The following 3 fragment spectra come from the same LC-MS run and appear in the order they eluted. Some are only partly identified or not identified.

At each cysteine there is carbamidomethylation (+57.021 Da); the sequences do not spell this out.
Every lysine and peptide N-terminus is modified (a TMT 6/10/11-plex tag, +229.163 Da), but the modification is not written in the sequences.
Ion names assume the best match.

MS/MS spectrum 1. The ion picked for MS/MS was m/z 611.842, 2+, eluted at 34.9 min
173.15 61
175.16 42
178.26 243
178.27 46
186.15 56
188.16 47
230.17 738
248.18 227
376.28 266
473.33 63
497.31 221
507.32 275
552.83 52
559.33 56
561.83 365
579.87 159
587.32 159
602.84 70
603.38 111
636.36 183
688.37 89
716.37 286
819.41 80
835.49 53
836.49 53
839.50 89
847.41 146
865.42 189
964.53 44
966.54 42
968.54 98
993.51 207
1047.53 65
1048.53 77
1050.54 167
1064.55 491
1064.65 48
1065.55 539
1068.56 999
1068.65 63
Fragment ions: no assignments
Possible peptides: no peptide assigned

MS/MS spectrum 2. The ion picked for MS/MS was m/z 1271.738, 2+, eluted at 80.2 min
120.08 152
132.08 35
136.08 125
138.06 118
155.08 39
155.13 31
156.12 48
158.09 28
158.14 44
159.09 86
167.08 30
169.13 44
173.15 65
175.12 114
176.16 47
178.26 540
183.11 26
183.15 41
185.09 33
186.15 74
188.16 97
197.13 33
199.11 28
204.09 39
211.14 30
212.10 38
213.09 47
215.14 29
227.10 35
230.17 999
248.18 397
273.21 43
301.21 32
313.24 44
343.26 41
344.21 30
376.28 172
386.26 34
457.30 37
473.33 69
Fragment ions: no assignments
Possible peptides: no peptide assigned

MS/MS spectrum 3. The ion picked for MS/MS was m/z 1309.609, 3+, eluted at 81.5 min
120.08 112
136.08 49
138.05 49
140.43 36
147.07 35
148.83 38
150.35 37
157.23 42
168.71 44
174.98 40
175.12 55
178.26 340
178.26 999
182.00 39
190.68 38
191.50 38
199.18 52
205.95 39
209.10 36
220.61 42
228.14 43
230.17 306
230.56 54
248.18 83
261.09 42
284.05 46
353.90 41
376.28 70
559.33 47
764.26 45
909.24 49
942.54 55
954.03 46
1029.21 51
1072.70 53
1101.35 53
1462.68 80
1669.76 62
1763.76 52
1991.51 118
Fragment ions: no assignments
Possible peptides: not identified

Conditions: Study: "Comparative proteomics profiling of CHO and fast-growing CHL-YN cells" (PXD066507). In terms of species, the sample is from Cricetulus griseus. The study compares the proteomes of antibody-producing Chinese hamster lung (CHL-YN) cells, antibody-producing CHO-K1 cells and Chinese hamster lung tissue. The aim is to find which features of the fast-growing CHL-YN host come from the tissue and which are unique to the cell line. Biological triplicates of each group were TMT10plex-labelled, pooled and fractionated into 24 fractions, so each run holds all groups. Experimental condition: tmt channels: CHO-K1-IgG cells, CHL-YN-IgG cells, lung tissue (triplicates); fraction: 24. The protein sample was treated with trypsin for digestion. Data were collected with HCD fragmentation on Orbitrap Fusion Lumos.